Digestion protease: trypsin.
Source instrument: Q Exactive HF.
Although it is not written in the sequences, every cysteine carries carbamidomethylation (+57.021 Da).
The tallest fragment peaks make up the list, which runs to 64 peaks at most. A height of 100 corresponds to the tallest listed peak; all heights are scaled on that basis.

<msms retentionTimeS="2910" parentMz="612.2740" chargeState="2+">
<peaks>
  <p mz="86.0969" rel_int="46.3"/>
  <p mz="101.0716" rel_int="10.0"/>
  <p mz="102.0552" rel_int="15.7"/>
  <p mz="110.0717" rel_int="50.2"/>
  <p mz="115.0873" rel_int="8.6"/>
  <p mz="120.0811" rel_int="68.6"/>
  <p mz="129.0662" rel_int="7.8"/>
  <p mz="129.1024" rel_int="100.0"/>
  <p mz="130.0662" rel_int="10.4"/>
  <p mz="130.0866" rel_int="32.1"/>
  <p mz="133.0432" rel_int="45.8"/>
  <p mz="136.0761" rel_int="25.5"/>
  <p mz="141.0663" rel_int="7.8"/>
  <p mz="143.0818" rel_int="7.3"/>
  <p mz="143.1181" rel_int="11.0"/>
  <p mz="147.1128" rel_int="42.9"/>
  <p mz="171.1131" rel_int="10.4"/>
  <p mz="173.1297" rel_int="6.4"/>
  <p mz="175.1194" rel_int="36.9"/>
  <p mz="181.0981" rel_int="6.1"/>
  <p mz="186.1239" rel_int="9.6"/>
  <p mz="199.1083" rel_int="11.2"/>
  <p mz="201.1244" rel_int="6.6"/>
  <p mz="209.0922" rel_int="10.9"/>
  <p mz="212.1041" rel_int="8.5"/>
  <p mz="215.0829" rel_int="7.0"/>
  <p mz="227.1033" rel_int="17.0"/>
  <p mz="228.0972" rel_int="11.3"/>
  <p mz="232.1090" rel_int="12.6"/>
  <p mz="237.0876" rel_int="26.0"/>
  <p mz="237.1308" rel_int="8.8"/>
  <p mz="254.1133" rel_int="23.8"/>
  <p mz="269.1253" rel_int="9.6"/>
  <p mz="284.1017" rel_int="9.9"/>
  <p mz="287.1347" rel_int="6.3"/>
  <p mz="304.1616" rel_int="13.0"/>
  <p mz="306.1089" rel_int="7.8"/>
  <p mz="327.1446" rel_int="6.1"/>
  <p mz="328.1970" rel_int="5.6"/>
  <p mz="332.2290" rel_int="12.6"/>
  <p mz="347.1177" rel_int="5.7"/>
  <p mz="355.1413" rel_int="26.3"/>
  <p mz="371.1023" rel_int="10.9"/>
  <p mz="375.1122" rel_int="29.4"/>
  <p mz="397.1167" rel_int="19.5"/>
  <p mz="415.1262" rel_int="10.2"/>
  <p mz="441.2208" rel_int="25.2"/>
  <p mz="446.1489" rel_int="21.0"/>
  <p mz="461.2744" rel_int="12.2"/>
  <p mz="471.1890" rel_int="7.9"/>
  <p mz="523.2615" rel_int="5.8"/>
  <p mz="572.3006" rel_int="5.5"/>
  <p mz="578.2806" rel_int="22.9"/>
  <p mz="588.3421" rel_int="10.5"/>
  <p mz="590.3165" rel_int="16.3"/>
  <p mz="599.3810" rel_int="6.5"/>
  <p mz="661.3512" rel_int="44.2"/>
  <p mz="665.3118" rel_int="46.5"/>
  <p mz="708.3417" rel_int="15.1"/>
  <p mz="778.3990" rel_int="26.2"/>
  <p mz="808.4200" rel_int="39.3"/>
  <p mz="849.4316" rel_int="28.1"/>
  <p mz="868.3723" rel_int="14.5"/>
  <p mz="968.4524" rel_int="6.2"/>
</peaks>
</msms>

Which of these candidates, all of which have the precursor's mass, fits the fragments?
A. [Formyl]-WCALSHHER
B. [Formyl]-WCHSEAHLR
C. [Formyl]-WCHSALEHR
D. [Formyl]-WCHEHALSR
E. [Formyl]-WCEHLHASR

Answer: A ([Formyl]-WCALSHHER).

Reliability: high, 90%
Interpreted peaks: 110.07 is imm. H | 665.31 is y5 | 86.10 is imm. L/I | 133.04 is imm. C(cam) | 175.12 is y1 | 375.11 is b2 | 849.43 is y7 | 778.40 is y6 | 441.22 is y3 | 578.28 is y4 | 446.15 is b3 | 102.06 is imm. E | 304.16 is y2 | 215.08 is b1 | 287.13 is y2-NH3 | 347.12 is a2